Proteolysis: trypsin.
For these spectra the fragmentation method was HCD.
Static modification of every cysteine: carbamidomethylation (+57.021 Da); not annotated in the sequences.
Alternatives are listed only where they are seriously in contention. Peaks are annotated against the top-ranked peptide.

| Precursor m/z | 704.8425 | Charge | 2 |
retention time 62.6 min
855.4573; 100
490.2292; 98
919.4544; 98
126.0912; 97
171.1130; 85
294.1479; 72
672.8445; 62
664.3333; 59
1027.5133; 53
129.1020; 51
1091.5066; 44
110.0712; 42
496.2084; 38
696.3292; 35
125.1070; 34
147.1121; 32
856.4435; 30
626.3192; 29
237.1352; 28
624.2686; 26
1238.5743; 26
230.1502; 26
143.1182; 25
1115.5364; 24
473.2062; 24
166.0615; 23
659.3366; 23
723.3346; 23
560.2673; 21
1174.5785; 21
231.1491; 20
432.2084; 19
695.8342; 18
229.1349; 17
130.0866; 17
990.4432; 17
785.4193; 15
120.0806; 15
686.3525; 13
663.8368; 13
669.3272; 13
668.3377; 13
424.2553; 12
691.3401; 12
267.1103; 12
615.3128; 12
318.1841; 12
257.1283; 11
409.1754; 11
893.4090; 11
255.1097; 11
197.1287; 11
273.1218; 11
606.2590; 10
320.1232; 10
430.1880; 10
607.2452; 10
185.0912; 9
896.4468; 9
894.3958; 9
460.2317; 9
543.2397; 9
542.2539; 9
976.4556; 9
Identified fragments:
147.1121: y(1)
294.1479: y(2)
409.1754: y(3)
496.2084: y(4)
624.2686: y(5)
723.3346: y(6)
919.4544: y(8)
460.2317: y(8)²⁺
1091.5066: y(10)
1238.5743: y(11)
171.1130: b(1)
318.1841: b(2)
490.2292: b(4)
686.3525: b(6)
785.4193: b(7)
1115.5364: b(10)
129.1020: y(1)-H2O
130.0866: y(1)-NH3
230.1502: y(2)-CH4SO
432.2084: y(4)-CH4SO
560.2673: y(5)-CH4SO
606.2590: y(5)-H2O
607.2452: y(5)-NH3
659.3366: y(6)-CH4SO
855.4573: y(8)-CH4SO
1027.5133: y(10)-CH4SO
1174.5785: y(11)-CH4SO
473.2062: b(4)-NH3
668.3377: b(6)-H2O
669.3272: b(6)-NH3
896.4468: b(8)-NH3
143.1182: a(1)
672.8445: p-CH4SO²⁺
695.8342: p-H2O²⁺
696.3292: p-NH3²⁺
197.1287: int(PV)
320.1232: int(FGD)
424.2553: int(PVVQ)
626.3192: int(PVVQSD)
120.0806: imm F
Likeliest peptide: (+42.01)-KFGDPVVQSDM(+15.99)K
Certainty: probable, 90%
PTMs: acetylation on the N-terminus and oxidation on M11
Molecular formula: C61H97N15O21S
Monoisotopic mass: 1407.6704 Da
Precursor mass error: +0.0 ppm
Bonds covered: 9 of 11
Order not shown by the fragments: G3-D4, P5-V6